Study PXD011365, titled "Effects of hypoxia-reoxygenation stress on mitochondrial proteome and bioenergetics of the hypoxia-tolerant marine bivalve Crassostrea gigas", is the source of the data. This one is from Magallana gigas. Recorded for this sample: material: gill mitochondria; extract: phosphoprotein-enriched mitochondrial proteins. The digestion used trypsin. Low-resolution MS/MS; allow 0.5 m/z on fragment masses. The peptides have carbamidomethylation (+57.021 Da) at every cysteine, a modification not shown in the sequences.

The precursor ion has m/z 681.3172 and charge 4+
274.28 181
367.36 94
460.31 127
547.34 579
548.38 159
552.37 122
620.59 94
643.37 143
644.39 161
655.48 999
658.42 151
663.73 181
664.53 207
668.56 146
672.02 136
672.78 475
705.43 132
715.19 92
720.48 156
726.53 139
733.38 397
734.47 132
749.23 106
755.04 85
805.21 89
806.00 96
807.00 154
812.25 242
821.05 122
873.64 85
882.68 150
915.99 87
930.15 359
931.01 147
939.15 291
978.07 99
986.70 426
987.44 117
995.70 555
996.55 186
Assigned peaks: 274.28 y2 +VR, 460.31 y4 +AD, 547.34 y5 +S, 733.38 y6 +W, 367.36 y6++, 643.37 y11++, 655.48 b10++, 939.15 b15++, 995.70 b16++ +L, 986.70 b16-H2O++, 548.38 y5 iso1, 734.47 y6 iso1
Top candidate: ECYFHQLESDKPDLNLWSADVR
Probability correct: 90%
Modified residues: only the fixed ones
Calculated monoisotopic mass: 2721.2493 Da
Matched intensity: 49%
Backbone bonds with an ion: 7 of 21
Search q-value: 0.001
Residues the ladder does not order: E1-D10, P12-N15, A19-D20, V21-R22